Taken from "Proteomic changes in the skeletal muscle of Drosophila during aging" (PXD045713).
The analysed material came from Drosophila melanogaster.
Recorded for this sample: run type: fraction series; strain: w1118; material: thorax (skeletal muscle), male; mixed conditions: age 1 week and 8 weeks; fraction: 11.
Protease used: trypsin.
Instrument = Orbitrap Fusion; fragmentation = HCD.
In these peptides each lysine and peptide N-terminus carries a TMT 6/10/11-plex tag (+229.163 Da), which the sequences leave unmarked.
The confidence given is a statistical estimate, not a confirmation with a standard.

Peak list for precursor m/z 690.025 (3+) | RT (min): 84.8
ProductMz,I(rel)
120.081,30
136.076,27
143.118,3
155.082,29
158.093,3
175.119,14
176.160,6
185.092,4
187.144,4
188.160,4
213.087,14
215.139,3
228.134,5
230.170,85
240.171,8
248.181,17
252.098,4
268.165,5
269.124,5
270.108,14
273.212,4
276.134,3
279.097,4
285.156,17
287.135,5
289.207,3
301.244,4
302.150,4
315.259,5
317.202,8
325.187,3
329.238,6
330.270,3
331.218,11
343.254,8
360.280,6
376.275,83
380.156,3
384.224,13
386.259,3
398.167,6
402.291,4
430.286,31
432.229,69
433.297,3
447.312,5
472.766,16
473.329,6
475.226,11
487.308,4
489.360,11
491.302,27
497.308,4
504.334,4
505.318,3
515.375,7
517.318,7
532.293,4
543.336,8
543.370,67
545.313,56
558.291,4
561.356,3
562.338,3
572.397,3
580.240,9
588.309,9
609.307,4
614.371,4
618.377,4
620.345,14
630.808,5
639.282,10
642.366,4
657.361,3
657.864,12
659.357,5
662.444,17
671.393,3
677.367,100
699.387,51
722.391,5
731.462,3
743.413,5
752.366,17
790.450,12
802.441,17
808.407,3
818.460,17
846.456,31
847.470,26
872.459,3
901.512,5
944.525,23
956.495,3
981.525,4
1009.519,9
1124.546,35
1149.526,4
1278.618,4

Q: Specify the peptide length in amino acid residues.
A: It has 15 residues.

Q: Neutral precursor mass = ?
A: Applying (m/z − 1.00728) × 3 yields 2067.053 Da.

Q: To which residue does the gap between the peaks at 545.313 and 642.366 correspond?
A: The gap equals 97.053 and corresponds to proline (P), which has a residue mass of 97.053.

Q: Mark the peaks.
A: 376.275 y1+, 491.302 y2+, 620.345 y3+, 677.367 y4+, 790.450 y5+, 847.470 y6+, 944.525 y7+, 472.766 y7++, 317.202 b1+, 432.229 b2+, 545.313 b3+, 642.366 b4+, 699.387 b5+, 846.456 b6+, 1009.519 b7+, 1124.546 b8+, 1278.618 b10+, 659.357 y4-H2O+, 289.207 a1+, 517.318 a3+, 614.371 a4+, 671.393 a5+, 818.460 a6+, 981.525 a7+, 155.082 int(PG), 185.092 int(DP-CO), 213.087 int(DP), 228.134 int(GIG), 268.165 int(LPG), 270.108 int(DPG), 279.097 int(YD), 302.150 int(PGF), 325.187 int(PGIG), 580.240 int(PGFYD), 120.081 Imm-F, 136.076 Imm-Y, 230.170 tag ion

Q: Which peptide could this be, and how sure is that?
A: SDLPGFYDPGIGEDK - 99%

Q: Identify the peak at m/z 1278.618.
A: The ion observed at m/z 1278.618 is b10+. It represents the first 10 residues (SDLPGFYDPG), charge 1+.

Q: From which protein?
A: LD27406p (Dmel\CG8531, Q7K0W1), residues 498 to 512.

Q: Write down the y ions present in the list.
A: y1, y2, y3, y4, y5, y6 and y7.

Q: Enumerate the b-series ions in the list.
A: b1, b2, b3, b4, b5, b6, b7, b8 and b10.